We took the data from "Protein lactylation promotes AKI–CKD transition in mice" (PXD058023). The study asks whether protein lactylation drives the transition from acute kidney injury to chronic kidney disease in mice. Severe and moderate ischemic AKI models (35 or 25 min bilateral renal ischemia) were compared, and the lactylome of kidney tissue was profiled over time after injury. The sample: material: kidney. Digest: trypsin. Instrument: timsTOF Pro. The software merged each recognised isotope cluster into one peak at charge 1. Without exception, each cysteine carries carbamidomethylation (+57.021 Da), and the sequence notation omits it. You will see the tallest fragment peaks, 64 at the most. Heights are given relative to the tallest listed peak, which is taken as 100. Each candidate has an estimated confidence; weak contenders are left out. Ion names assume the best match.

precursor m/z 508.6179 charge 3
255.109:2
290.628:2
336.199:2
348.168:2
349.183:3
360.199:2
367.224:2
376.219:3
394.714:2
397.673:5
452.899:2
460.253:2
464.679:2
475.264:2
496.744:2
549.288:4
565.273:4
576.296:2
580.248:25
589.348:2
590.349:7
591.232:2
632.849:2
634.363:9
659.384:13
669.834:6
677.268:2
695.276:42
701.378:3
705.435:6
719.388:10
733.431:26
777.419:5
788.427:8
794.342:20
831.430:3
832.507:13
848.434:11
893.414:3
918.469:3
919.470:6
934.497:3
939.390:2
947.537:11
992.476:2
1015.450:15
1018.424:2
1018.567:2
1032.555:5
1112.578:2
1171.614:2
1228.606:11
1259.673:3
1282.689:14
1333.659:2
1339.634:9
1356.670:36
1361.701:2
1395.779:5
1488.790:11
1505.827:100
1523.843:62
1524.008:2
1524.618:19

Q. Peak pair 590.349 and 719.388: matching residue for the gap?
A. The peaks are 129.039 apart, matching glutamate (E) with residue mass 129.043.

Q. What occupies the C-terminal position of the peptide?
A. Lysine (K).

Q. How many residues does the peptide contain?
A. It contains 12 residues.

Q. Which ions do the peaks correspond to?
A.
376.219,y3
590.349,y4
719.388,y5
360.199,y5++
848.434,y6
919.470,y7
1032.555,y8
1282.689,y10
1395.779,y11
934.497,b8
701.378,y5-H2O
632.849,y10-H2O++
475.264,b4-NH3
659.384,b6-NH3
788.427,b7-NH3
394.714,b7-NH3++
1523.843,precursor

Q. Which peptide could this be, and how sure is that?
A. QLLHLAEEK(hib)QTK
Estimated confidence: very likely, 85%
Not ruled out: none

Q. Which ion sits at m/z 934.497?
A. The peak at m/z 934.497 is b8: the first 8 residues (QLLHLAEE), charge 1+.